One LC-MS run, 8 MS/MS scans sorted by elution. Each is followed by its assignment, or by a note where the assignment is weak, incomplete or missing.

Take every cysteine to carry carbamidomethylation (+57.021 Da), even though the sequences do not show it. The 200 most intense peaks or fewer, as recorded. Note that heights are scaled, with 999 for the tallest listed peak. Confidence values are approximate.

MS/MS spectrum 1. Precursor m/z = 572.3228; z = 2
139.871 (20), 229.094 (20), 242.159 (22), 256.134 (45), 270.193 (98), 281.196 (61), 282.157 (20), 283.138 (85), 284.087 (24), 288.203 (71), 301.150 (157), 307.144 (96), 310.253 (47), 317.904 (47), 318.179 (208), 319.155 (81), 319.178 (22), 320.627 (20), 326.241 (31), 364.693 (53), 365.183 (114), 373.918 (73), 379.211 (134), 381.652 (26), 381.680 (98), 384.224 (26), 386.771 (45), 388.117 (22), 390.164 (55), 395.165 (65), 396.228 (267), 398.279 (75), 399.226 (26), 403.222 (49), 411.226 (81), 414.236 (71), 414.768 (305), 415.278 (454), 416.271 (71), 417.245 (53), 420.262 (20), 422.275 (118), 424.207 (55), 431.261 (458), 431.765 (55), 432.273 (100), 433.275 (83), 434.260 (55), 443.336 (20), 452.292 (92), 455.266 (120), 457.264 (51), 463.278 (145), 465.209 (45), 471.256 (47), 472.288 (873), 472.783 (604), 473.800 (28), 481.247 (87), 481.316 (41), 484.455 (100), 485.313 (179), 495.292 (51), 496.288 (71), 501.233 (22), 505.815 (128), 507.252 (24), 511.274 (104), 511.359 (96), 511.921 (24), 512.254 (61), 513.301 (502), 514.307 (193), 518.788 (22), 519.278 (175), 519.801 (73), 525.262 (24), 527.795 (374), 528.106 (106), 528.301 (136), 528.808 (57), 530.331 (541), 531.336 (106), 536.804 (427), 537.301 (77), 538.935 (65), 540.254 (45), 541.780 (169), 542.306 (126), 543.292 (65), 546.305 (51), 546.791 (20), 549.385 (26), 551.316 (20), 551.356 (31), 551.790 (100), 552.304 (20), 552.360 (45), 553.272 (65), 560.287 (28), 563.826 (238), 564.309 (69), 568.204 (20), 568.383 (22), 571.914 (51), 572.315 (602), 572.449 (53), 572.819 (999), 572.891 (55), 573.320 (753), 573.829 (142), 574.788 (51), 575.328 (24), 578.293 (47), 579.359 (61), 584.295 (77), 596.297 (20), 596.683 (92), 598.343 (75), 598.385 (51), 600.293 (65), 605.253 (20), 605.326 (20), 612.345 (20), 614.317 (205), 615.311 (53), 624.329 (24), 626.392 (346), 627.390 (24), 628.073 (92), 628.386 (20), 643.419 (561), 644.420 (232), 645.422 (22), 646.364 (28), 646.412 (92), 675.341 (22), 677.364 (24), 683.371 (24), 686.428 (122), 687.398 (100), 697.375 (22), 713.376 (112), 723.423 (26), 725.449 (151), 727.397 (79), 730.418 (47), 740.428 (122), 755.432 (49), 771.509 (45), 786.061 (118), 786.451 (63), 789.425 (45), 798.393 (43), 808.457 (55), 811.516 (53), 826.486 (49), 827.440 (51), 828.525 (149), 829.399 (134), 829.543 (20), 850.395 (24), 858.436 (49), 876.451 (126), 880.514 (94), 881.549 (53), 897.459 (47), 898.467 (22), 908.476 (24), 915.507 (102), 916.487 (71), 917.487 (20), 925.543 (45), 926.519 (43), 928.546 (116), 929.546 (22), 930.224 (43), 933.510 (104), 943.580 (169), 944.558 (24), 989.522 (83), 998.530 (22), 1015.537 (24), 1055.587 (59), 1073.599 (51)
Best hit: not identified

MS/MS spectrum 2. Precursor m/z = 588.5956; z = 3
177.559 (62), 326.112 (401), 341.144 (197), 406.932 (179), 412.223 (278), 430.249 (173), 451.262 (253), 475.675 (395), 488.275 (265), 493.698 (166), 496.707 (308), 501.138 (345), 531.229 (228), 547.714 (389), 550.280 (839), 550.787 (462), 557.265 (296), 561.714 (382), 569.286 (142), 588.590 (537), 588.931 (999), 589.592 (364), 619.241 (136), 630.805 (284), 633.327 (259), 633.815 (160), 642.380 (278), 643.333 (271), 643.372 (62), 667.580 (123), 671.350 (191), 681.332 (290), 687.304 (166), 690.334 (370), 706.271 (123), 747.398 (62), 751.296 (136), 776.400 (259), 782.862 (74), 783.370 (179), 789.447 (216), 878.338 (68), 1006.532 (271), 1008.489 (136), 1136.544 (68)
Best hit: no peptide assigned

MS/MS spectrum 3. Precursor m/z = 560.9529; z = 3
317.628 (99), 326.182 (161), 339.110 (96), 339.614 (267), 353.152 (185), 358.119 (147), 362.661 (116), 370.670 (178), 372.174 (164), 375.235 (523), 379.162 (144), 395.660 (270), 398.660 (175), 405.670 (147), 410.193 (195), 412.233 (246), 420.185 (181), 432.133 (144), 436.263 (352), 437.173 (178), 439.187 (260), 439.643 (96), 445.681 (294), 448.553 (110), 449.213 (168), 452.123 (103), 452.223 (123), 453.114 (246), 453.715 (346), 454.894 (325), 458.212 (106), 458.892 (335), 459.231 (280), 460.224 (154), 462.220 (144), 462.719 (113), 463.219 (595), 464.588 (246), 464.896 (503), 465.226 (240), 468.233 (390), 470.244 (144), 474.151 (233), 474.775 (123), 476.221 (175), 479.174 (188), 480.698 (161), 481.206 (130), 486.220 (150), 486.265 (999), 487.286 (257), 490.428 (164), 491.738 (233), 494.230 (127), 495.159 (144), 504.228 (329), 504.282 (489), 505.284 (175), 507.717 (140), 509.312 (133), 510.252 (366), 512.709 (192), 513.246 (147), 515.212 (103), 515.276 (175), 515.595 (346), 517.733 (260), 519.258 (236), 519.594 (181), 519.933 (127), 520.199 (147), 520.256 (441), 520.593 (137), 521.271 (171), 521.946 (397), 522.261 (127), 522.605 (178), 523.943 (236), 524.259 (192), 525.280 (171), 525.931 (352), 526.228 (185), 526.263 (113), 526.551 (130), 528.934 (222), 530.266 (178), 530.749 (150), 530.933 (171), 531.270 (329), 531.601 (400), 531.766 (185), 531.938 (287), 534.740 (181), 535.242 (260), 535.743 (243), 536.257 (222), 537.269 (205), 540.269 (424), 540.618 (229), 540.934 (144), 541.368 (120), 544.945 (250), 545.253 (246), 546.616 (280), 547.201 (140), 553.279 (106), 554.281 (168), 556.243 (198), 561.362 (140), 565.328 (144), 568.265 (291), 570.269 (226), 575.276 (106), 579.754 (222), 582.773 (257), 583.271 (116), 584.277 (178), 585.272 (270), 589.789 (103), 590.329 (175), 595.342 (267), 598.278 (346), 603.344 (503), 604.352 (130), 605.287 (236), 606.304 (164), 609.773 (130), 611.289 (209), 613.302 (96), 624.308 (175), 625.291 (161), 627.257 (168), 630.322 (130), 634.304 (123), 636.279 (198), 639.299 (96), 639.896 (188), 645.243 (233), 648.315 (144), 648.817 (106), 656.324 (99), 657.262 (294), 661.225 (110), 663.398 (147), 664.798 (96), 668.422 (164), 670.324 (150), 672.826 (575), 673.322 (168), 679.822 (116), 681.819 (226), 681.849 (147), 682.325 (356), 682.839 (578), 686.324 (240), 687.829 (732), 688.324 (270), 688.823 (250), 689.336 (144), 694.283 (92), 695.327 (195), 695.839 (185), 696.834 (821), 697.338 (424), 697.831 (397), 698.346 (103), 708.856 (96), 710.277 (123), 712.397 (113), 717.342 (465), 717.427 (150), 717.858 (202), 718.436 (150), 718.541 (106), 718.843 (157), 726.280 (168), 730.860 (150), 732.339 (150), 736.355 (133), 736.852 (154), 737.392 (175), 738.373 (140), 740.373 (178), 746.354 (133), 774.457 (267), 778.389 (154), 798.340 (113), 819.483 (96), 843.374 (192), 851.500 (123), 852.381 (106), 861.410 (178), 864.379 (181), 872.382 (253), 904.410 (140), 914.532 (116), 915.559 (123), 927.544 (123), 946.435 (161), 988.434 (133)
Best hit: unassigned

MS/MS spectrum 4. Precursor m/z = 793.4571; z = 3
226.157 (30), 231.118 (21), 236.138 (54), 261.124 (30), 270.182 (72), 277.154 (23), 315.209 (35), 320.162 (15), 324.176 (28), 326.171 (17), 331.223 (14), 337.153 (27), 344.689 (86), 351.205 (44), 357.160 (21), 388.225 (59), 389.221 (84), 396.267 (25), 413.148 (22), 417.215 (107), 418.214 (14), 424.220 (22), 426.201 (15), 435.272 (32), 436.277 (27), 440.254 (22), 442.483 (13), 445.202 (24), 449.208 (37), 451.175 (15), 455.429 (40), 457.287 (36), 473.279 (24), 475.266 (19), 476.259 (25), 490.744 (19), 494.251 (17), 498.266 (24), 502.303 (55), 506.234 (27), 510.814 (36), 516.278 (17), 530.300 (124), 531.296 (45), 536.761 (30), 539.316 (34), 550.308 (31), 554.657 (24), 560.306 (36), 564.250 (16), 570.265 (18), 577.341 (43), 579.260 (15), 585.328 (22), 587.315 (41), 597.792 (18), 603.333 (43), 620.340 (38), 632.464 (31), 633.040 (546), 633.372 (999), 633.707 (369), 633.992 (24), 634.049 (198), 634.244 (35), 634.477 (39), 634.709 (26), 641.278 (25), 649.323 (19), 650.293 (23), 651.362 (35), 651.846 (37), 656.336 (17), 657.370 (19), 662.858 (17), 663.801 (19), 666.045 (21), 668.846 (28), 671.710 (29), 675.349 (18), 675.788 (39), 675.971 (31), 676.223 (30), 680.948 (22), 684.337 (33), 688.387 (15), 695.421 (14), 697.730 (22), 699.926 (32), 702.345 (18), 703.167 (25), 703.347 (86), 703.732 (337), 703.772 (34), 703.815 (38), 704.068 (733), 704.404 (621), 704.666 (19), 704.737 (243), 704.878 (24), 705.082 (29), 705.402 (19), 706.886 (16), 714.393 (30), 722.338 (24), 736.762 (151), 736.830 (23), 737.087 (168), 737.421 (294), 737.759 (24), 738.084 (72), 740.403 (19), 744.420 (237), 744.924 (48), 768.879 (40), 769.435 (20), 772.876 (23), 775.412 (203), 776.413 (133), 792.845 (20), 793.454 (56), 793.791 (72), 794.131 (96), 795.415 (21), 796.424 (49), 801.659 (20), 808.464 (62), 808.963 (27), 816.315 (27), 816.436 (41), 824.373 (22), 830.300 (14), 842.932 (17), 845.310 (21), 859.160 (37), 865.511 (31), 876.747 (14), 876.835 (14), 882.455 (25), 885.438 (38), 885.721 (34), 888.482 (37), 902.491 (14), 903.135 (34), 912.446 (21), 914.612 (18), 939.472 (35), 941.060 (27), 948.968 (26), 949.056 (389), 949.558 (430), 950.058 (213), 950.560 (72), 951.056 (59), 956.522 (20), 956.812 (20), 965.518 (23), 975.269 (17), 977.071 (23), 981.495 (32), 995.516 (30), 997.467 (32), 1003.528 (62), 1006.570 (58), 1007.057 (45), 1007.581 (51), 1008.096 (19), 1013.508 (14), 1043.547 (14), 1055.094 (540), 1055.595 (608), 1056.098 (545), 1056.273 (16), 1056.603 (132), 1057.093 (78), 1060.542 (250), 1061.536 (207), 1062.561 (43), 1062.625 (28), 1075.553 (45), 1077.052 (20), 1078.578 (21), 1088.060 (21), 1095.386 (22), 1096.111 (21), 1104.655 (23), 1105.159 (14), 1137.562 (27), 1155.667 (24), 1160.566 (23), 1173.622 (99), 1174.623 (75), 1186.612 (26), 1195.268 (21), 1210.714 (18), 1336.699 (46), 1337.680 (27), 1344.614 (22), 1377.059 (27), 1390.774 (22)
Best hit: AVVPDPALKPLALLYEQAASRR 0.90
Ion assignments: b3 at 270.182, y2 at 331.223, y8²⁺ at 490.744, y6 at 688.387, y19³⁺ at 703.732, y19³⁺ 13C at 704.068, y19³⁺ 13C2 at 704.404, y19³⁺ 13C3 at 704.737, y13²⁺ at 744.420, y13²⁺ 13C at 744.924, precursor³⁺ at 793.454, precursor³⁺ 13C at 793.791, precursor³⁺ 13C2 at 794.131, y14²⁺ at 808.464, y14²⁺ 13C at 808.963, y17²⁺ at 949.056, y17²⁺ 13C at 949.558, y17²⁺ 13C2 at 950.058, y17²⁺ 13C3 at 950.560, y18²⁺ at 1006.570, y19²⁺ at 1055.094, y19²⁺ 13C at 1055.595, y19²⁺ 13C2 at 1056.098, y19²⁺ 13C3 at 1056.603, y9-H2O at 1075.553, y20-NH3²⁺ at 1096.111, b12-NH3 at 1155.667, y12 at 1390.774

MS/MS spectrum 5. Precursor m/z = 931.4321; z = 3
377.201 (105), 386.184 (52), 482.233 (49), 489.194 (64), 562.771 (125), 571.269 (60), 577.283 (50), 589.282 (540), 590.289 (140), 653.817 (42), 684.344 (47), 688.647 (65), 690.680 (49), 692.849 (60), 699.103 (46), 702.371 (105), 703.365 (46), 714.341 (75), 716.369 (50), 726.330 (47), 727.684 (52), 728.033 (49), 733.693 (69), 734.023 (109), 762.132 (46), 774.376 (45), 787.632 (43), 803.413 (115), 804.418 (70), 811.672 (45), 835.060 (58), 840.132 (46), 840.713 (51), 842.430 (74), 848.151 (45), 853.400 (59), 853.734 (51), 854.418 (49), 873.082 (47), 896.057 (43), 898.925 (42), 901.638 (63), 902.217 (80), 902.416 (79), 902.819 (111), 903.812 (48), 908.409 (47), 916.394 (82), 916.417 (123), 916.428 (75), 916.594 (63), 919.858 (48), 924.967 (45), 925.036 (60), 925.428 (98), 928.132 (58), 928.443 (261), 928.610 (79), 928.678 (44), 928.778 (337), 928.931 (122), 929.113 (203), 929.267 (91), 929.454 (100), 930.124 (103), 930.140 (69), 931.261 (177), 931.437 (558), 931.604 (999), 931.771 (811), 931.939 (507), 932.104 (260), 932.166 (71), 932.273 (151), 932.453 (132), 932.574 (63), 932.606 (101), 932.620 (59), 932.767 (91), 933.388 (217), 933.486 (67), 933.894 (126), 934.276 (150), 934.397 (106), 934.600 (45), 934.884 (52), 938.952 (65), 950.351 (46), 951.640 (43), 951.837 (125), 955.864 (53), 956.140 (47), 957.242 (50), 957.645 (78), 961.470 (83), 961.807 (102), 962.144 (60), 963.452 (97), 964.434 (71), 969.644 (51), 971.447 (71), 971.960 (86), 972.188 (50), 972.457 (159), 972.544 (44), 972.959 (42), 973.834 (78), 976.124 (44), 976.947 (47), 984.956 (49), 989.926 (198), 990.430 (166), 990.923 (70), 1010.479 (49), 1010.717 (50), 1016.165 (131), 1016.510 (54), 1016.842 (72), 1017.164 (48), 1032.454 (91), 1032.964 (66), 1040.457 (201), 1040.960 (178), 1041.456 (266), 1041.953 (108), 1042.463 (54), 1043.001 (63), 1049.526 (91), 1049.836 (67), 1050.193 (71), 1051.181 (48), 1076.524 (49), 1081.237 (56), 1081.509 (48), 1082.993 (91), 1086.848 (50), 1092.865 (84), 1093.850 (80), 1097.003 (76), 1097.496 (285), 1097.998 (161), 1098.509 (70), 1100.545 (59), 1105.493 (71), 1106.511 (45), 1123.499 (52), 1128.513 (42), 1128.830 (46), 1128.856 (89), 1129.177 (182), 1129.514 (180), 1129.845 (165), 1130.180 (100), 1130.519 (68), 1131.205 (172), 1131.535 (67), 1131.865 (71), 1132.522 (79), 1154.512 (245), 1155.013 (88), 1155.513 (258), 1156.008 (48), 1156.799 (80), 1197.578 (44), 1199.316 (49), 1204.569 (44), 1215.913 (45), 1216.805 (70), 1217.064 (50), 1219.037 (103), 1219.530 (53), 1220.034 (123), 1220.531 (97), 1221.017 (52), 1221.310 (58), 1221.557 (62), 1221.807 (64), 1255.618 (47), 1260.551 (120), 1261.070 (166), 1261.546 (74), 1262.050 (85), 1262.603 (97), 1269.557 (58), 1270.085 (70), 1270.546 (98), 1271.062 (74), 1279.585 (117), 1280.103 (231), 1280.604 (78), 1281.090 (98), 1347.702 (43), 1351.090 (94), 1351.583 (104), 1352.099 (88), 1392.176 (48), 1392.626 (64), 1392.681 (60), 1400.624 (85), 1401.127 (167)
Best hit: unassigned

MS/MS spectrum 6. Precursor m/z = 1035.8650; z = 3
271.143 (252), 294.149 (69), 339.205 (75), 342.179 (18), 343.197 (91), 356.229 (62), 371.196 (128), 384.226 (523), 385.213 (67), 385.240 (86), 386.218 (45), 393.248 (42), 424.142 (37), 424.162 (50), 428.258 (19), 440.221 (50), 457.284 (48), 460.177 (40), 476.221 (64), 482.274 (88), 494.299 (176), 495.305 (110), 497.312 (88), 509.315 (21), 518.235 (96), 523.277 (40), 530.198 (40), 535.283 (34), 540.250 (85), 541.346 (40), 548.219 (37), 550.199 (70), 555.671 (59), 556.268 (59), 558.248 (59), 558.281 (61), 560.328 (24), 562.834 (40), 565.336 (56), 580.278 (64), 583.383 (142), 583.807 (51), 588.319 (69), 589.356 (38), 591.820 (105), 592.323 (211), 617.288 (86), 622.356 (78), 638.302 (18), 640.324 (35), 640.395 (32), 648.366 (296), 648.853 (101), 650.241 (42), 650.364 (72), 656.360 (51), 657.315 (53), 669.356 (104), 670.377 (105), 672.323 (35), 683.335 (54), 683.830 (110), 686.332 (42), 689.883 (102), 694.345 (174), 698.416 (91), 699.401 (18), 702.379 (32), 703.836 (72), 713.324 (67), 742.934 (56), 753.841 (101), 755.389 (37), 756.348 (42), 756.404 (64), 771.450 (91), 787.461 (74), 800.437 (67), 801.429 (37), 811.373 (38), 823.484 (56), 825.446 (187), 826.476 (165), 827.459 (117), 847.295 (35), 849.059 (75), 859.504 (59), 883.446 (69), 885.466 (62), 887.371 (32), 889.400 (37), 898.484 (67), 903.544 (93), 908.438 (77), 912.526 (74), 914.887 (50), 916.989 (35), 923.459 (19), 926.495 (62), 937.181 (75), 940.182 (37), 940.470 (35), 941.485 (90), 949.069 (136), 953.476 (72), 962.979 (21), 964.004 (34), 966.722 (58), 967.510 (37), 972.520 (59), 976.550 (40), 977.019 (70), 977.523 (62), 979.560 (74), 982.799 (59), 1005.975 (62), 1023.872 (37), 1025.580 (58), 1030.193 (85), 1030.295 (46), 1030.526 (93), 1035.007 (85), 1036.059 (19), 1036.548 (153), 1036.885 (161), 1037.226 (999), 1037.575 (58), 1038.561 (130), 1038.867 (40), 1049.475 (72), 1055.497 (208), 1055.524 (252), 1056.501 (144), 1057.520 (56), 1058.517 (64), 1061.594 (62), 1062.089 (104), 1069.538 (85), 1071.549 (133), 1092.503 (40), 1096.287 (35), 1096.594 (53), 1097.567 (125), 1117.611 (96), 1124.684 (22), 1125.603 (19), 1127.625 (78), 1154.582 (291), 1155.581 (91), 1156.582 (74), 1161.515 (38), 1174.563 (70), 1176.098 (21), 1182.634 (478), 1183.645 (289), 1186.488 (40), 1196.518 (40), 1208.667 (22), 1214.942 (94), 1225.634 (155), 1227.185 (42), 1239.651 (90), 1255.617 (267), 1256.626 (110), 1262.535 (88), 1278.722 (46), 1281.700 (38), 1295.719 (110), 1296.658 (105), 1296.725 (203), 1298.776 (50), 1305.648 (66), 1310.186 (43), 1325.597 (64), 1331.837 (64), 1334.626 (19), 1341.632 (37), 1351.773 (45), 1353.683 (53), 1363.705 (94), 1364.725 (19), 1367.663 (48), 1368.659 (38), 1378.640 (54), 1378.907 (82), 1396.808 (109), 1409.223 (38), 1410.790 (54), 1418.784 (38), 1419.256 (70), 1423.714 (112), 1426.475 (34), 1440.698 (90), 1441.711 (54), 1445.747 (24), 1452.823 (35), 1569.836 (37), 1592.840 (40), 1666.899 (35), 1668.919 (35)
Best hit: no reliable match

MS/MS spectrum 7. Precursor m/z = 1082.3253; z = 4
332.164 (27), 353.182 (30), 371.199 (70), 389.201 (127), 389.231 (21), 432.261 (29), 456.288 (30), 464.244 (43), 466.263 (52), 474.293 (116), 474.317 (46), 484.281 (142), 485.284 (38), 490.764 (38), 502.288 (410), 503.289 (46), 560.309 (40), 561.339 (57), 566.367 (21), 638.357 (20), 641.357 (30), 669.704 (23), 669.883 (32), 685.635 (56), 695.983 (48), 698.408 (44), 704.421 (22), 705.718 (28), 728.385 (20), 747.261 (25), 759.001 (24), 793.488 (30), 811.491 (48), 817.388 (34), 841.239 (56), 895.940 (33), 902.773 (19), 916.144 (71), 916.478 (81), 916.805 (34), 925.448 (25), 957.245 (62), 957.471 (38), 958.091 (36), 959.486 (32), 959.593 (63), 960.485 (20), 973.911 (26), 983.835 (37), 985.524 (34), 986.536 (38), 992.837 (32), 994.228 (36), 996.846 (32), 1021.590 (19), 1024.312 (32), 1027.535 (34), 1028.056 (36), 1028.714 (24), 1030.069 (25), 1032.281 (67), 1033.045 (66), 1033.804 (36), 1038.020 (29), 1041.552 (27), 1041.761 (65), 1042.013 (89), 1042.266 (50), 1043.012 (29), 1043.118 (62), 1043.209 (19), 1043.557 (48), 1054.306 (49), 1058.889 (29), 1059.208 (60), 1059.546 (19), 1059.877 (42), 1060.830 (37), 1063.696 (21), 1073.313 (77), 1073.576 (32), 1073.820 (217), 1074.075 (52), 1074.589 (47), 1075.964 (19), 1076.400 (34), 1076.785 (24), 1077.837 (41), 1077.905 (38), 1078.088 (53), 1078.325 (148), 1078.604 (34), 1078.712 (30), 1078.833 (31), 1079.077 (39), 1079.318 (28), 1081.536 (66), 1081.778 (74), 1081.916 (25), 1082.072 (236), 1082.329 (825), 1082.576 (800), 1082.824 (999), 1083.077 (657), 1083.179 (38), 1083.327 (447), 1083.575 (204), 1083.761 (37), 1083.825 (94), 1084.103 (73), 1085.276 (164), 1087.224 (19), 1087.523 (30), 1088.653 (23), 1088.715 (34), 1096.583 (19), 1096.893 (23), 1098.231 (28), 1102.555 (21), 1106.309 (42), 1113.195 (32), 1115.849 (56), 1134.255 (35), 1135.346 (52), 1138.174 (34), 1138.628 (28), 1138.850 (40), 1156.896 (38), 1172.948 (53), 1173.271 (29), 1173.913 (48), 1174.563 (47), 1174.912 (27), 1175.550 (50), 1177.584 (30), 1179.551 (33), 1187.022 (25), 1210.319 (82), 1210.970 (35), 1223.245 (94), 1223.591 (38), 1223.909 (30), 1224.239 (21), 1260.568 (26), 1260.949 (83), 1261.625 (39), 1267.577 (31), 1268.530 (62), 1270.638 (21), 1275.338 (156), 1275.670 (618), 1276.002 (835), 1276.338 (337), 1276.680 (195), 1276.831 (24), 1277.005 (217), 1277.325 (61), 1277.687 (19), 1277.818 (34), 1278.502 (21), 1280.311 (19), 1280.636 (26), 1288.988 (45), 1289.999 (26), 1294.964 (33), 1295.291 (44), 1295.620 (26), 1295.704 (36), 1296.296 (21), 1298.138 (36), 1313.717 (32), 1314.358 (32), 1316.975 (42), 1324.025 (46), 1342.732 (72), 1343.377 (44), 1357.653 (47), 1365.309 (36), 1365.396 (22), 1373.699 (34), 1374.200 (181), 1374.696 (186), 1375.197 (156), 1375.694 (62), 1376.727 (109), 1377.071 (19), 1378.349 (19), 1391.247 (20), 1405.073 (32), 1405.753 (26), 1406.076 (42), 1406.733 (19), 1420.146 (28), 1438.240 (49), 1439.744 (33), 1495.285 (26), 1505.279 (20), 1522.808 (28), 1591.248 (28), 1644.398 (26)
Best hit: unidentified

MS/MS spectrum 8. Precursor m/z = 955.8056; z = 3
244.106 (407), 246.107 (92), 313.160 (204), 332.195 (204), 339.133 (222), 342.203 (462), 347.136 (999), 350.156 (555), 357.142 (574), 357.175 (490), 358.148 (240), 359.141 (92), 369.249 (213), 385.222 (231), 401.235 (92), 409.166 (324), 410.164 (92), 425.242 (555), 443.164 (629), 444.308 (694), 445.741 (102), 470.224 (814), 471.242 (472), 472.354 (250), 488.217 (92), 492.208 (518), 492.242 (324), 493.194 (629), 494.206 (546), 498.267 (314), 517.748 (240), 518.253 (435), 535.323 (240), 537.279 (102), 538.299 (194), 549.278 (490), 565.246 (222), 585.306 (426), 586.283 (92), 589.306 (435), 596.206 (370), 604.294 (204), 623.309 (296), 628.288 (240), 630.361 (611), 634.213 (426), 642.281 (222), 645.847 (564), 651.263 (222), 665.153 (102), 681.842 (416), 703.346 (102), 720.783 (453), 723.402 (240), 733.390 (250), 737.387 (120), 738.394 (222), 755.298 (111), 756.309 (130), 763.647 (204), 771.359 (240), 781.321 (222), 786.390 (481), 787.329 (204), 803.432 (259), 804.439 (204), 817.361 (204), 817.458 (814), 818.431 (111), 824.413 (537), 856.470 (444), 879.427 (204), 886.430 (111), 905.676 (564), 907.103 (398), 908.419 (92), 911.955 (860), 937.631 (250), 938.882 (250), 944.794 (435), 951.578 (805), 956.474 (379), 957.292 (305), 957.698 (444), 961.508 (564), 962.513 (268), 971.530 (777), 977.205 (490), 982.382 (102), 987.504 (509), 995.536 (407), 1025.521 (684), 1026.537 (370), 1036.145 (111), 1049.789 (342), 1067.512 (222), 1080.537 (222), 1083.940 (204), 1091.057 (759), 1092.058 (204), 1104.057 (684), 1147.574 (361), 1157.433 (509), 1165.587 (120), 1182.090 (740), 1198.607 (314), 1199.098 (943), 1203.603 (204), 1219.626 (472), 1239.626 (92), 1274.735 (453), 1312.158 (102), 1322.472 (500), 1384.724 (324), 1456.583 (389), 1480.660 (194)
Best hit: (+42.01)-ADQLSQMESSIETIINIFHQYSIR 0.45; or other 0.55
Ion assignments: b3-H2O at 339.133, b3 at 357.142, b3 13C at 358.148, b4 at 470.224, y4 at 538.299, y9²⁺ at 589.306, y10²⁺ at 645.847, y6-NH3 at 786.390, y17²⁺ at 1025.521, y18²⁺ at 1091.057, y20²⁺ at 1198.607

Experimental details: Organism: Ovis aries. Proteomic profiling of biodegradable small-diameter tissue-engineered vascular grafts explanted from the sheep carotid artery after long-term implantation, to find molecular signatures of graft remodelling or failure. Grafts are compared with intact contralateral carotid arteries from the same animals. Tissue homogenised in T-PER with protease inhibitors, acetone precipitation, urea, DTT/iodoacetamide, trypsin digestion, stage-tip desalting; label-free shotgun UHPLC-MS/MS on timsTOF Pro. Proteolysis: trypsin. Spectra were acquired on timsTOF Pro.